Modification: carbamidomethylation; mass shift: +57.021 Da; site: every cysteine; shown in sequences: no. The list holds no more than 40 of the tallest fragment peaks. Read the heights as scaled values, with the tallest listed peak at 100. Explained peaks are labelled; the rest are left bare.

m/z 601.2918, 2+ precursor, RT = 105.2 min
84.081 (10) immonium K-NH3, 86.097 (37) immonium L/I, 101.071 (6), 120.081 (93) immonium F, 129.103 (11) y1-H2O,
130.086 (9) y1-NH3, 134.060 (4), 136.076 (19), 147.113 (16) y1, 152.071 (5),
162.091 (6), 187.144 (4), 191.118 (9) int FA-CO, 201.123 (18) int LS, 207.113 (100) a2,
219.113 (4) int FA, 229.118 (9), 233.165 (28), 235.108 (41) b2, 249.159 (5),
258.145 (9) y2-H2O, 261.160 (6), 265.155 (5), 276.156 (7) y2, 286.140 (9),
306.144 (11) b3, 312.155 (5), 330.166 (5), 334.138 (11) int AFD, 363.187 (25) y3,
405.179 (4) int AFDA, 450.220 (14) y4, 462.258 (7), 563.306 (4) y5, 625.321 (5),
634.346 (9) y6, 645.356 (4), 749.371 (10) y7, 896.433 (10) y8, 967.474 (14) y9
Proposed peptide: SFAFDALSSEK
Estimated confidence: 0.99
Elemental formula: C54H80N12O19
Matched intensity: 78%
Taxon: Caenorhabditis elegans
Measured neutral mass: 1200.569 Da

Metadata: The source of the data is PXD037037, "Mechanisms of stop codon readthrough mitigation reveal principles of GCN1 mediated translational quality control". The study's record names Caenorhabditis elegans and Homo sapiens. Peptides were generated by digestion with trypsin. Instrument and fragmentation method: Q Exactive HF, HCD.